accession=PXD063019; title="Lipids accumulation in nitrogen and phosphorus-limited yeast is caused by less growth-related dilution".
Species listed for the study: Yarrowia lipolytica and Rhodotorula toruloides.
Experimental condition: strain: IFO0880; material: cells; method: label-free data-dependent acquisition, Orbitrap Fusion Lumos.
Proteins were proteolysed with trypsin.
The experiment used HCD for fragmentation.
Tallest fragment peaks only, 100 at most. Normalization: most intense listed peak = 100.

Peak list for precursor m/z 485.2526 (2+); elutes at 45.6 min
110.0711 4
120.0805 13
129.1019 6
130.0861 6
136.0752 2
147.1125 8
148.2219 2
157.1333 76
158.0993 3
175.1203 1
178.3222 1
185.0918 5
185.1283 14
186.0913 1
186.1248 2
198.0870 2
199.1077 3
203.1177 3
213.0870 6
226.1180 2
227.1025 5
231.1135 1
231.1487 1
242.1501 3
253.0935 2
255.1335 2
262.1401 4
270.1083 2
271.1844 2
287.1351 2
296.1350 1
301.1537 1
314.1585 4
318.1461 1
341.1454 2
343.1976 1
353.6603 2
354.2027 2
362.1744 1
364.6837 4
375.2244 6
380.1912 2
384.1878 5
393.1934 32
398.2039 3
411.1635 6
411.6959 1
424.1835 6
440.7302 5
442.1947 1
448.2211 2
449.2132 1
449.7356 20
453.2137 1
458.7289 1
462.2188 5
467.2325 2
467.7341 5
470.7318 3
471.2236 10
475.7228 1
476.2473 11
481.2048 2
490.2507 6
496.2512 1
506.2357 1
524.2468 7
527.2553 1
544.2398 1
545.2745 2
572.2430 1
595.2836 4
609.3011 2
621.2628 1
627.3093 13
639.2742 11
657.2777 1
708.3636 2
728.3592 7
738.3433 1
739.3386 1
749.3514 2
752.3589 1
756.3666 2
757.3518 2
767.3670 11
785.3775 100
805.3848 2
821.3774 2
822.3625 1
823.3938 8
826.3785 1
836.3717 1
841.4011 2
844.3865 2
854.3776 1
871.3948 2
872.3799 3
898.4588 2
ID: AIGTHDLDK
ID confidence: near certain, 99%
Modified residues: none
Formula: C41H68N12O15
Calculated monoisotopic mass: 968.4927 Da
Error: -2.1 ppm
Explained intensity: 69%
Order taken from the database: none
Interpreted peaks: {"imm. H": 110.0711, "y(1)-18": 129.1019, "y(1)-17": 130.0861, "y(1)": 147.1125, "a(2)": 157.1333, "b(2)": 185.1283, "b(3)": 242.1501, "internal HD": 253.0935, "y(2)": 262.1401, "internal GTH": 296.1350, "y(5)^2": 314.1585, "b(4)": 343.1976, "y(6)^2": 364.6837, "y(3)": 375.2244, "y(7)-18^2": 384.1878, "y(7)^2": 393.1934, "internal GTHD": 411.1635, "y(8)-18^2": 440.7302, "y(8)^2": 449.7356, "precursor-18^2": 476.2473, "internal HDLD": 481.2048, "y(4)": 490.2507, "b(6)": 595.2836, "y(5)-18": 609.3011, "y(5)": 627.3093, "b(7)": 708.3636, "y(6)": 728.3592, "y(7)-18": 767.3670, "y(7)": 785.3775, "b(8)-18": 805.3848, "b(8)": 823.3938, "y(8)": 898.4588}